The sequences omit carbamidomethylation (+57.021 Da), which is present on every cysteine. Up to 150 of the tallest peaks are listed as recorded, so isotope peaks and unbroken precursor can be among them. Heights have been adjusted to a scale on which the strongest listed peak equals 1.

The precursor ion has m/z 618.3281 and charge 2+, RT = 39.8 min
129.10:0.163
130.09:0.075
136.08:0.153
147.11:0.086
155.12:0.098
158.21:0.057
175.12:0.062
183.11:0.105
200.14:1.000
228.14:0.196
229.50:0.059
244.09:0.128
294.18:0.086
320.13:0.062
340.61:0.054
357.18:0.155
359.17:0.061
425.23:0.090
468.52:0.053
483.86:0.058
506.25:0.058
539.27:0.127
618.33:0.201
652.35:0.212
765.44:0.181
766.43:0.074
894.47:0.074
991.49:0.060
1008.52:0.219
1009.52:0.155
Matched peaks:
  200.14 a2
  1008.52 y8
  652.35 y5
  618.33 p 2+
  228.14 b2
  765.44 y6
  129.10 y1-H2O
  1009.52 y8 iso1
  357.18 internal-INE
  244.09 internal-NE
  539.27 y4
  425.23 y3
  294.18 y2
  147.11 y1
  130.09 y1-NH3
  894.47 y7
  359.17 internal-INM
  991.49 y8-NH3
Assignment: NINEIINMFK
Confidence in the match: 0.99
Mods: none
Molecular formula: C55H90N14O16S
Precursor error: +3.0 ppm
Intensity explained: 79%
Bond coverage: 8 of 9
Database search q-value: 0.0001
Measured neutral mass: 1234.642 Da
Order taken from the database: N1-I2

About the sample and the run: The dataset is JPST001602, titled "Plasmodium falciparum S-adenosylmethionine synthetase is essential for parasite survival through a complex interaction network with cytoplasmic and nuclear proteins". The sample: organism: Plasmodium falciparum; strain: NF54; extract: streptavidin pull-down of biotinylated proteins; method: nanoLC-MS/MS Orbitrap Exploris 480 DDA positive mode. The protein sample was treated with trypsin for digestion. Peptides were fragmented with HCD.